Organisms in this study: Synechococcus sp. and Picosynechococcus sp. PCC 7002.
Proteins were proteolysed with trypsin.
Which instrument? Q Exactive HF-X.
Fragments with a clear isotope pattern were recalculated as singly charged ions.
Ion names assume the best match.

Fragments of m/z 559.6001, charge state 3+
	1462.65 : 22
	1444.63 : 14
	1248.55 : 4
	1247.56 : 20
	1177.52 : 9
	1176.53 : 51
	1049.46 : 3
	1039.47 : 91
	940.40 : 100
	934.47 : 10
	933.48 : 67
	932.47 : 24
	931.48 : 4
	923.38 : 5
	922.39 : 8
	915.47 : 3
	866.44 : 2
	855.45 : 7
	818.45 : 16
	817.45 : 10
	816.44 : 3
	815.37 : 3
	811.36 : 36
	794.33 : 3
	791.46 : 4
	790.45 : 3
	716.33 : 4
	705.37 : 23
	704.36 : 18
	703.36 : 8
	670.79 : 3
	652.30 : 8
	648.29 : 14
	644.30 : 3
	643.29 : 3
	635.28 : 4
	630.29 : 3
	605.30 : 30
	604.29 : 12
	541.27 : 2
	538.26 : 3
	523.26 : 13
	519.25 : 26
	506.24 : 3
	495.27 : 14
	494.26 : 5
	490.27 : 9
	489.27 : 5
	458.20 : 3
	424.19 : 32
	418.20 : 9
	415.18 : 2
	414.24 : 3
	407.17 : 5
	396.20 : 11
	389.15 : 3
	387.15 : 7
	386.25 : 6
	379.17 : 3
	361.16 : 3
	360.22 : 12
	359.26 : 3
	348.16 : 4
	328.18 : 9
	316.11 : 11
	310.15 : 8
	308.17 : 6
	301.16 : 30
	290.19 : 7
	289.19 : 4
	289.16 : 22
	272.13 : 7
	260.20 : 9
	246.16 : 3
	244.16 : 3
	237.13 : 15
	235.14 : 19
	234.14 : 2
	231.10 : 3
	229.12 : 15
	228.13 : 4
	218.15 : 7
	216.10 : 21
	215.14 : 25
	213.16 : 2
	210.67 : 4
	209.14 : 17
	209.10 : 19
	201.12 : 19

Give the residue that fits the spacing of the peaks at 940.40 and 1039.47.
Difference 99.07, in line with valine (V) (residue mass 99.07).

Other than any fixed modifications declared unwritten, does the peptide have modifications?
Nope.

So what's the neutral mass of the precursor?
The calculation (m/z − 1.00728) × 3 returns 1675.778 Da.

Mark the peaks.
y2 289.16 | y3 418.20 | y4 519.25 | y5 648.29 | y6 811.36 | y7 940.40 | y8 1039.47 | y9 1176.53 | y10 1247.56 | y12 1462.65 | b2 215.14 | b8 866.44 | y2-NH3 272.13 | y6-NH3 794.33 | y7-H2O 922.39 | y7-NH3 923.38 | y12-H2O 1444.63 | int. VE-CO 201.12 | int. AH 209.10 | int. HV-CO 209.14 | int. NT 216.10 | int. IN 228.13 | int. VE 229.12 | int. ET 231.10 | int. HV 237.13 | int. AHV 308.17 | int. TAH 310.15 | int. NTAH 424.19

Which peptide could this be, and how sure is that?
- TINTAHVEYETENR (confidence 0.99)